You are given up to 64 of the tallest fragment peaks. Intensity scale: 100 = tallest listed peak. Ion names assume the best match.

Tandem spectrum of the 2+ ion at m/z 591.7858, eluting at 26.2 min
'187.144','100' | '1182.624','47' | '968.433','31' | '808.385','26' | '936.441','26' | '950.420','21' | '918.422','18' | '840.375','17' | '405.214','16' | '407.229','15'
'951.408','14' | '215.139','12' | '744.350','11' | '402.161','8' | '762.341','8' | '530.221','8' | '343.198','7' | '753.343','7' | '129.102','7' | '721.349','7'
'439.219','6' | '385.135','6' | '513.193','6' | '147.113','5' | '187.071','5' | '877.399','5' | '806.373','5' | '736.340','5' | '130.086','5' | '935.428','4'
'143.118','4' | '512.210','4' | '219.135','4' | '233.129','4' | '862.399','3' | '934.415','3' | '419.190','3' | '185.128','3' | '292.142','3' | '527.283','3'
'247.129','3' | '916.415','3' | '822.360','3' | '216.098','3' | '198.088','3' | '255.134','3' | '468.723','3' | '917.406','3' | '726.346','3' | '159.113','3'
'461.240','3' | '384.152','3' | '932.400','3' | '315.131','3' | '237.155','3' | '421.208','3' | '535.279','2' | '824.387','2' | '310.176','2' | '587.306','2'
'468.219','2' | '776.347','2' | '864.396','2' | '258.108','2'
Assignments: 753.343: y6, 840.375: y7 +S, 968.433: y8 +Q, 215.139: b2 +TL, 343.198: b3 +Q, 527.283: b5 +SP, 822.360: y7-H2O, 950.420: y8-H2O, 951.408: y8-NH3, 187.144: a2
Likeliest peptide: TLQSPHIEEE (confidence 80%)
Neutral mass: 1181.557 Da

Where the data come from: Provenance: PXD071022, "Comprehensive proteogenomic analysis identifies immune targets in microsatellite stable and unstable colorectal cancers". The sample material stems from Homo sapiens. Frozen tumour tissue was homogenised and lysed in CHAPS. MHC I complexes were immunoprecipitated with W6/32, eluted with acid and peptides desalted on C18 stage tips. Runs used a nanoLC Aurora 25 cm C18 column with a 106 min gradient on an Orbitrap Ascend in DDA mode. The sample: material: primary tumor tissue (colon); clinical group: colorectal adenocarcinoma; extract: HLA class I peptides (W6/32 immunoprecipitation). No enzymatic digestion preceded the measurement of these peptides. Acquisition was done on Orbitrap Ascend.